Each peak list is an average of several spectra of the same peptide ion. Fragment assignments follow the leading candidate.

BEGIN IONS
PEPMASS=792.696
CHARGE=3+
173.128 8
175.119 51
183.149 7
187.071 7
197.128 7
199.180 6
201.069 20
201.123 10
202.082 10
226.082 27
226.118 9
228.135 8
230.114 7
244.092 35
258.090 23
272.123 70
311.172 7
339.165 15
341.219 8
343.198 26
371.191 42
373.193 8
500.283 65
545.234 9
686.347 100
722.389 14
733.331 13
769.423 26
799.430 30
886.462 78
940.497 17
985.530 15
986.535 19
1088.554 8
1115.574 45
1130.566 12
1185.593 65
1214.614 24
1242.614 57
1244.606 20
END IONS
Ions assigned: y1 +R at 175.119, y4 +PVE at 500.283, y6 +GE at 686.347, y7 +L at 799.430, y8 +S at 886.462, y9 +V at 985.530, y11 +PC[Carbamidomethyl] at 1242.614, b2 +SN at 202.082, b5 +QNT at 545.234, internal SL-CO at 173.128, internal GE at 187.071, internal PV at 197.128, internal SL at 201.123, internal IN at 228.135, internal PC[Carbamidomethyl] at 258.090
Rank 1: SNQNTCINQMPC[Carbamidomethyl]VSLGEPVER
Match probability: 90%
Modified residues: carbamidomethylation on C12; Elemental formula: C95H158N30O35S3; Matched intensity: 46%; Species: Escherichia coli

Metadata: Biological source: Escherichia coli. Fragmentation mode: HCD.